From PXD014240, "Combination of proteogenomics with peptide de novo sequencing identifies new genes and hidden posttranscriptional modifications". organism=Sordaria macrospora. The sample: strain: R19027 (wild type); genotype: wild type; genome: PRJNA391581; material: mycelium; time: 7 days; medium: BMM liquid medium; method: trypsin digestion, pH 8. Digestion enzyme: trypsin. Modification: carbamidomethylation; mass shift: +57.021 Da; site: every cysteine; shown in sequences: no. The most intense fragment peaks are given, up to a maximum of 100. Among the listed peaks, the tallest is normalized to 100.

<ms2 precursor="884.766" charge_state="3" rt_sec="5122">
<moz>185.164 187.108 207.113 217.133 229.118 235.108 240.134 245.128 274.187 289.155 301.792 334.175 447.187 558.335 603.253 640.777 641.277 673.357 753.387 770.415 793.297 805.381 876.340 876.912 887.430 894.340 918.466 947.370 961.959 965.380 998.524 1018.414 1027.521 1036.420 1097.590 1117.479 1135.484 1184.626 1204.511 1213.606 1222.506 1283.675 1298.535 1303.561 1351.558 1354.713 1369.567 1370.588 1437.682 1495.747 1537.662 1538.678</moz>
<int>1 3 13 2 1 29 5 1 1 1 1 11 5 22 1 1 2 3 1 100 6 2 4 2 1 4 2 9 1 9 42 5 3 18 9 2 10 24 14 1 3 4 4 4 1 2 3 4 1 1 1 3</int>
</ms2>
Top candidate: SFVPFSDSGSDTAAVSVIDPDGNIVR, 0.90
PTMs: none
Calculated monoisotopic mass: 2651.2715 Da
Cleavages seen: 11 of 25
Observed mass: 2651.276 Da
Residues whose order the peaks leave open: S1-F2, P4-A13, I18-D19, G22-I24, V25-R26
What each peak is: y2 274.187, y5 558.335, y6 673.357, y7 770.415, y9 998.524, y10 1097.590, y11 1184.626, y12 1283.675, y13 1354.713, b2 235.108, b3 334.175, b13 1298.535, y7-NH3 753.387, b14-H2O 1351.558, b16-H2O 1537.662, a2 207.113, internal VS 187.108, internal PF-CO 217.133, internal ID 229.118, internal PF 245.128, internal PFSD 447.187